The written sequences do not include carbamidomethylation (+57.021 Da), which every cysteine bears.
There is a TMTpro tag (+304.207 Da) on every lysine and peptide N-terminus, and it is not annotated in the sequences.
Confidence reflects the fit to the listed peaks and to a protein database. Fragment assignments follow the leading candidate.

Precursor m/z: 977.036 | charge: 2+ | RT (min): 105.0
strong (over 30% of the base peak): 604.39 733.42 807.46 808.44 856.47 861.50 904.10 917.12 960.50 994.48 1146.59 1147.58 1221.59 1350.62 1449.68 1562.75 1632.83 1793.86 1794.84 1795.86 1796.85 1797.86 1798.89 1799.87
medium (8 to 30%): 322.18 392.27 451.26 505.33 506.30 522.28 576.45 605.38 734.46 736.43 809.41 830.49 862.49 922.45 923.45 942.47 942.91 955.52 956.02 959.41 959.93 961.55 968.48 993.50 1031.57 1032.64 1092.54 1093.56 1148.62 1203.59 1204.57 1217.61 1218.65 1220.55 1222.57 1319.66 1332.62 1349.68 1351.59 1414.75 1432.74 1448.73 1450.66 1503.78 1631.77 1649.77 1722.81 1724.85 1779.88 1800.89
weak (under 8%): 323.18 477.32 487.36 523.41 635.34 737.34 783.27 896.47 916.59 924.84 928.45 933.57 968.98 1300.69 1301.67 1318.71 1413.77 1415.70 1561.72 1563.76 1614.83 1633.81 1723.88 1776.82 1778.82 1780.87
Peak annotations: y2 322.18 | b1 392.27 | y3 451.26 | a2 477.32 | b2-H2O 487.36 | b2 505.33 | b2 iso1 506.30 | y4 522.28 | a3 576.45 | b3 604.39 | b3 iso1 605.38 | y5 635.34 | b4 733.42 | b4 iso1 734.46 | y6 736.43 | y7 807.46 | b5 861.50 | y8 922.45 | b6-H2O 942.47 | b6 960.50 | b6 iso1 961.55 | y9 993.50 | b7 1031.57 | y10 1092.54 | b8 1146.59 | y11-NH3 1203.59 | b9 1217.61 | y11 1220.55 | b10-H2O 1300.69 | b10-NH3 1301.67 | b10 1318.71 | y12-NH3 1332.62 | y12 1349.68 | b11-H2O 1413.77 | b11-NH3 1414.75 | b11-NH3 iso1 1415.70 | y13 1448.73 | y14 1561.72 | b13-NH3 1614.83 | b13 1631.77 | b14 1778.82
First choice: SLVEQVADATIAEFR (0.99)
Share of listed intensity explained: 34%; Bond coverage: 14 of 14; Protein match: Cytochrome P450 monooxygenase (KY5_8071c, A0A291QN04); Protein positions: 126-140; Protein's organism: Streptomyces formicae; Measured neutral mass: 1952.057 Da; Order not shown by the fragments: none

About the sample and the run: The sample derives from Streptomyces formicae. Sample conditions: material: whole-cell biomass; medium: SFM agar; time: 5 days growth. The proteins underwent trypsin digestion. Instrument: Orbitrap Eclipse; fragmentation: CID. Fragment m/z values are accurate only to about 0.5.